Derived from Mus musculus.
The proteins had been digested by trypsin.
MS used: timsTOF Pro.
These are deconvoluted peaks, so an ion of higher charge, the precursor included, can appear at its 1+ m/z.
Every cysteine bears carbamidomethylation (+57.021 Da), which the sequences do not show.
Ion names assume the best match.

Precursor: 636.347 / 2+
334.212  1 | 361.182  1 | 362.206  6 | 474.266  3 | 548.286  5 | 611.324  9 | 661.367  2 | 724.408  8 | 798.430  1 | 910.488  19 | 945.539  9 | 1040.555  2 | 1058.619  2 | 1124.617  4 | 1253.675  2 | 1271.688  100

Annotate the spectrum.
334.212 a2
361.182 y3
362.206 b2
474.266 y4
548.286 b3
611.324 y5
661.367 b4
724.408 y6
798.430 b5
910.488 y7
1040.555 b7
1124.617 y8
1271.688 precursor

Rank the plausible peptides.
#1 FK[hydroxyisobutyryl]WIHIEGR (confidence 90%)

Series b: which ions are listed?
b2, b3, b4, b5 and b7.

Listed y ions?
y3, y4, y5, y6, y7 and y8.

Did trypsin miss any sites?
There are none.